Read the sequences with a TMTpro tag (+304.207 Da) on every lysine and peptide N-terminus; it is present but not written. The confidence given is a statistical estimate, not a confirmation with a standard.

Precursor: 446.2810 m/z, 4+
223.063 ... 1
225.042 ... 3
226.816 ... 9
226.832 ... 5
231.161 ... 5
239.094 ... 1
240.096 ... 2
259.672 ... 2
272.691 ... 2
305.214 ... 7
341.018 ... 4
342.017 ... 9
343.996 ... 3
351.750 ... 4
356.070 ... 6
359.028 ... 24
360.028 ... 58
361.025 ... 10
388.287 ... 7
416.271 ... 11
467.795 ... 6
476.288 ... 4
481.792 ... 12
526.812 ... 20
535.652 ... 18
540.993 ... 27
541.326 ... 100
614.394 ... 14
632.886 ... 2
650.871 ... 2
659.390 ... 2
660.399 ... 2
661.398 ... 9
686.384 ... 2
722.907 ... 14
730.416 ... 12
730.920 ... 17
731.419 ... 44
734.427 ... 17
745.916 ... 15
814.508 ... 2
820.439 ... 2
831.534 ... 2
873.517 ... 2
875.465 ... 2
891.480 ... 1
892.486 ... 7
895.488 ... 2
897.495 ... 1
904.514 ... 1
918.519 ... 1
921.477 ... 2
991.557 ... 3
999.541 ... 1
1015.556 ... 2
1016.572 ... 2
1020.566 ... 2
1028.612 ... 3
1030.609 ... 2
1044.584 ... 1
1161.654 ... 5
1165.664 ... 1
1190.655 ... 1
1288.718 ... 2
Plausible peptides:
1. RGLVTMVNKR (90%)
PTMs: only the fixed ones
Formula: C65[13C]14H142N20[15N]4O19S
Monoisotopic mass: 1781.0955 Da
Bond coverage: 5 of 9
Organism: Bdellovibrio bacteriovorus
Observed mass: 1781.095 Da
Labelled peaks: 231.161 (b1++), 259.672 (b2++), 305.214 (cleaved tag), 416.271 (b5++), 476.288 (y5++), 481.792 (b6++), 526.812 (y6++), 614.394 (b3-NH3+), 632.886 (y8++), 661.398 (y9++), 814.508 (b5-NH3+), 831.534 (b5+)

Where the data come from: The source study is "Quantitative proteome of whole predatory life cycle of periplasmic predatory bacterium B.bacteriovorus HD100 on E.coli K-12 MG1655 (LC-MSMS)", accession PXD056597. The sample derives from Bdellovibrio bacteriovorus HD100. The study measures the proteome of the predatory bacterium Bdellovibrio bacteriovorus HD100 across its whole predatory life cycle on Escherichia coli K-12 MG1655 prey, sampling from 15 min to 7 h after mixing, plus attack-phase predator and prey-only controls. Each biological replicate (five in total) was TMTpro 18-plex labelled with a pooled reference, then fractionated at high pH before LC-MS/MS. Sample details: strain: HD100 and K-12 MG1655; material: cell pellet; genotype: wild type; medium: Ca/HEPES buffer. Peptides were produced with trypsin as the protease. Instrument of acquisition: Orbitrap Fusion Lumos.